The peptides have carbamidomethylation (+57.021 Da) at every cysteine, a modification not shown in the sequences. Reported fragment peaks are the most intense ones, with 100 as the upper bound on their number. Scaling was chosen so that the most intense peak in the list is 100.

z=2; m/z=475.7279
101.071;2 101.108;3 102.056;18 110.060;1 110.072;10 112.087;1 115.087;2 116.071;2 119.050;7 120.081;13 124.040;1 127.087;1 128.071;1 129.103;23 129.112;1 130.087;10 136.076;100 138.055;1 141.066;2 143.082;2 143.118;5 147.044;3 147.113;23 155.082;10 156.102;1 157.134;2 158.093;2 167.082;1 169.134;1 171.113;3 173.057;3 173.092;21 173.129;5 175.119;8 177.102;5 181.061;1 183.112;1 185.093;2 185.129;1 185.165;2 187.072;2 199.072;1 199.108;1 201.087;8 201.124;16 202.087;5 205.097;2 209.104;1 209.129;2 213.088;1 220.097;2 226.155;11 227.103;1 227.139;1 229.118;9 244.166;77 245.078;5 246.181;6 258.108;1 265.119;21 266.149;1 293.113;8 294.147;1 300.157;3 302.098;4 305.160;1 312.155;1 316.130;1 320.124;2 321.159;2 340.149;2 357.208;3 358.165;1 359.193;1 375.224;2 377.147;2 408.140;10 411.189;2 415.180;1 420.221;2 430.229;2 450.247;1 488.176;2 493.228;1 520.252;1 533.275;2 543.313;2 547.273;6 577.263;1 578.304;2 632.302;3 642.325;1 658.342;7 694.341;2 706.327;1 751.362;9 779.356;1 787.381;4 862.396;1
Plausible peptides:
#1 YEDLADPK (firm, 99%)
Mods: none | Theoretical neutral mass: 949.4393 Da | Intensity explained: 63% | Backbone bonds with an ion: 7 of 7 | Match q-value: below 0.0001 | Protein: ABC transporter, solute-binding protein (L490_2762, A0ABR4RJH4) | Position in protein: 148-155 | Precursor neutral mass: 949.441 Da | Order taken from the database: none
Fragment annotation: 136.08 immonium Y; 244.17 y2+; 147.11 y1+; 129.10 y1-H2O+; 265.12 a2+; 102.06 immonium E; 201.12 int. DL-CO; 226.16 y2-H2O+; 408.14 b3+; 130.09 y1-NH3+; 229.12 int. DL; 293.11 b2+; 658.34 y6+; 245.08 int. ED; 787.38 y7+; 300.16 int. DLA; 101.11 immonium K; 543.31 y5+; 430.23 y4+; 321.16 y6-NH3++; 187.07 int. AD; 157.13 int. LA-CO; 185.09 int. DP-CO; 415.18 int. DLAD; 227.14 y2-NH3+; 359.19 y3+; 185.13 int. LA; 213.09 int. DP

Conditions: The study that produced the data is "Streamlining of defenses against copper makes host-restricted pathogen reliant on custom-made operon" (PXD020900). Sample organism: Bordetella bronchiseptica. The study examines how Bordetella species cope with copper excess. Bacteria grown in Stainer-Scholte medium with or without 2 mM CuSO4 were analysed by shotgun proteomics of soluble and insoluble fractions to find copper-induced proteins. Sample conditions: material: cells; medium: Stainer-Scholte medium. The protease here was trypsin. Tandem mass spectra were obtained on Q Exactive.